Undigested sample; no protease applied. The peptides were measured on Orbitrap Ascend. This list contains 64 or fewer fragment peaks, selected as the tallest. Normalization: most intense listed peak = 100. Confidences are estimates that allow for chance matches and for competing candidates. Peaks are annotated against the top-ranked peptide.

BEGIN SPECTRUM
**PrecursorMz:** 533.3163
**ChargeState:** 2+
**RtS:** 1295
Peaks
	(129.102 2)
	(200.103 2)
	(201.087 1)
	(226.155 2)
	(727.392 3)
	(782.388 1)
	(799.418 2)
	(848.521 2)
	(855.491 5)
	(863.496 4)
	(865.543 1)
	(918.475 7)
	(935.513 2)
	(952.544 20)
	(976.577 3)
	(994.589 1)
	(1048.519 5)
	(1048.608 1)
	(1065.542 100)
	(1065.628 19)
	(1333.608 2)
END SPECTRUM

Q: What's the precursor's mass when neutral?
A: Using (m/z − 1.00728) × 2, the mass is 1064.618 Da.

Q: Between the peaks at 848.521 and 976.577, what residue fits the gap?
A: A gap of 128.056 fits glutamine (Q), residue mass 128.059.

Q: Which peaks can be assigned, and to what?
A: 727.392 (y6), 855.491 (y7), 952.544 (y8), 848.521 (b7), 976.577 (b8), 200.103 (y2-H2O), 201.087 (y2-NH3), 935.513 (y8-NH3), 1065.628 (prec)

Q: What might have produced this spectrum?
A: IPKKLMHQA (confident, 99%)